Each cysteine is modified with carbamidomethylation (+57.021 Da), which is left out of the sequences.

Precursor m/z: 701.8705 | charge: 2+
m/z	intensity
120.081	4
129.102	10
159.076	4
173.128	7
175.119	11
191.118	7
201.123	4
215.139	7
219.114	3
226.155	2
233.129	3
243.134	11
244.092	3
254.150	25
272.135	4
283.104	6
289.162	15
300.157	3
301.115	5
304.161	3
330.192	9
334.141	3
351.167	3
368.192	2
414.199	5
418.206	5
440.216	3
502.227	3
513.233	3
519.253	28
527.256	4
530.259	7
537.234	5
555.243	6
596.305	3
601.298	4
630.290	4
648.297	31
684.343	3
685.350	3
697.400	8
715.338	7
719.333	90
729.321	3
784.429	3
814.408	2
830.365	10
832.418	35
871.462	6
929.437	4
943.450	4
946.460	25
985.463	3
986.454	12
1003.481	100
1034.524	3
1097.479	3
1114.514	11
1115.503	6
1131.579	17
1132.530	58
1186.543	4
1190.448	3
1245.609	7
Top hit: [Acetyl]-TKPYSSPPTNLR, 85% / [Acetyl]-TKPYSSPPTLNR, 5%
Modifications: acetylation on the N-terminus
Elemental formula: C62H99N17O20
Mass error: +0.9 ppm
Bond coverage: 6 of 11
Protein: Nucleotidyl transferase AbiEii/AbiGii toxin family protein (Rv1045, P96356)
Residues: 2-13
Protein's organism: Mycobacterium tuberculosis
Measured neutral mass: 1401.726 Da
Stretches of unproven order: T1-K2, P7-L11
Fragment annotation, assuming the first:
175.119 → y1
254.150 → b2-H2O
601.298 → b5-H2O
697.400 → y6
784.429 → y7
871.462 → y8
1034.524 → y9
1131.579 → y10
Probable second peptide in the scan: ASLEGNLAETENR, charge 2, m/z 702.34; its peaks: b2 159.076, y2 289.162, y3 418.206, y4 519.253, y5 648.297, b7 685.350, y6 719.333, y7 832.418, y8 946.460, y9 1003.481, y11 1245.609

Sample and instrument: The specimen is from Mycobacterium tuberculosis H37Rv. Proteolytic enzyme: trypsin. Spectra from Orbitrap Eclipse.